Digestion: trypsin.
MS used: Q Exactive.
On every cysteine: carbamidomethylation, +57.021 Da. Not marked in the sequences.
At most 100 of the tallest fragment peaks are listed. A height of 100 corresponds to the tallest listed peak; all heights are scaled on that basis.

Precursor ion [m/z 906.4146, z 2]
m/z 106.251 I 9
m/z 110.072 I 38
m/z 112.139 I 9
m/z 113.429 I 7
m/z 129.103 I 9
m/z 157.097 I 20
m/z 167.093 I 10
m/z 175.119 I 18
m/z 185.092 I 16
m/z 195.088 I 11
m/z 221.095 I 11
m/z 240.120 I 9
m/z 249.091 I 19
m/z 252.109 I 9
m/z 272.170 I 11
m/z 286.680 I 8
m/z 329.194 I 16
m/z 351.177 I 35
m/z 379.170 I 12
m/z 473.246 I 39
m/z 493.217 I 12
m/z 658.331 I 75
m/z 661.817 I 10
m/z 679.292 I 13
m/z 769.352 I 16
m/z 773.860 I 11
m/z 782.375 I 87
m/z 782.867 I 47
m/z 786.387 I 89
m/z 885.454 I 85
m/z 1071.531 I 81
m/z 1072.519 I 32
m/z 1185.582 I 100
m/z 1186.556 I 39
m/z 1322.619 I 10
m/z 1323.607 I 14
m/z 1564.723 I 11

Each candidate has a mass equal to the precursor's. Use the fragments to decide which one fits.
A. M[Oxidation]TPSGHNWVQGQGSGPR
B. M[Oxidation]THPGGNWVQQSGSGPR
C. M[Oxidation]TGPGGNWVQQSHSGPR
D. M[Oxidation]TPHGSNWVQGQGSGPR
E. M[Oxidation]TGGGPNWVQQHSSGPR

Select A (M[Oxidation]TPSGHNWVQGQGSGPR).

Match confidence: 0.99
Matched peaks:
  1185.58 y11
  786.39 y8
  782.38 y15++
  885.45 y9
  1071.53 y10
  658.33 y7
  473.25 y5
  110.07 Imm-H
  249.09 b2
  175.12 y1
  769.35 y8-NH3
  185.09 b2-CH4SO
  329.19 y3
  679.29 PSGHNW internal
  493.22 PSGHN internal
  379.17 PSGH internal
  272.17 y2
  221.10 a2
  773.86 y15-NH3++
  195.09 GH internal
  661.82 y12++
  167.09 GH-CO internal
  1322.62 y12
  252.11 HN internal